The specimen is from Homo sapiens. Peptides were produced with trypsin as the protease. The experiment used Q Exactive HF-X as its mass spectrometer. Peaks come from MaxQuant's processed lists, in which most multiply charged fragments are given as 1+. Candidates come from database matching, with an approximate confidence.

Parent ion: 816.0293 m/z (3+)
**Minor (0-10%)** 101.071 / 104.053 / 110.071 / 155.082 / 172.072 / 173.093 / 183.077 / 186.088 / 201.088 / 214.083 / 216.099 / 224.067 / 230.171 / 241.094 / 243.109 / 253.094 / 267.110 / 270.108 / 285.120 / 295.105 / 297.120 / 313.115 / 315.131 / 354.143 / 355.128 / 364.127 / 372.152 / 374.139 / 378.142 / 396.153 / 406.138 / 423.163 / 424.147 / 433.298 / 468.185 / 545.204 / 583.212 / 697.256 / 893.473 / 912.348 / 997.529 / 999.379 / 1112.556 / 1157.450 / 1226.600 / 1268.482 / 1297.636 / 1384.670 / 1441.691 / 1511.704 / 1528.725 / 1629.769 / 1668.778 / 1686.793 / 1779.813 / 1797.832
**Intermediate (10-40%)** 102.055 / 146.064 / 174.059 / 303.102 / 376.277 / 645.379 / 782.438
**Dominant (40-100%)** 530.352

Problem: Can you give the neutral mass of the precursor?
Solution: 2445.066 Da, found by subtracting 1.00728 from the m/z and multiplying the difference by 3.

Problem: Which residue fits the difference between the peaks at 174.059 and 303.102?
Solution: With a residue mass of 129.043, glutamate (E) matches the gap of 129.043.

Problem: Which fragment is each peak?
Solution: imm Q at 101.071; imm E at 102.055; imm M at 104.053; imm H at 110.071; a1 at 146.064; int PG at 155.082; int NG at 172.072; int EA-CO at 173.093; b1 at 174.059; int EA-H2O at 183.077; int AN at 186.088; int EA at 201.088; int SQ at 216.099; whole tag at 230.171; int ANG at 243.109; int HD at 253.094; int DPG at 270.108; int EAN-H2O at 297.120; b2 at 303.102; int EAN at 315.131; int EANG at 372.152; b3 at 374.139; y1 at 376.277; y2 at 433.298; int DSQH at 468.185; y3 at 530.352; b5 at 545.204; y4 at 645.379; y5 at 782.438; y6-NH3 at 893.473; y7 at 997.529; y8 at 1112.556; y9 at 1226.600; y10 at 1297.636; y11 at 1384.670; y12 at 1441.691; y13-NH3 at 1511.704; y13 at 1528.725; y14 at 1629.769; y15-H2O at 1668.778; y15 at 1686.793; y16-NH3 at 1797.832

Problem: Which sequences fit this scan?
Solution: [+42.0106]-MEANGSQGTSGSANDSQHDPGK[+229.1629] (0.99)

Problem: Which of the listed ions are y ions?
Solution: y1, y2, y3, y4, y5, y7, y8, y9, y10, y11, y12, y13, y14 and y15.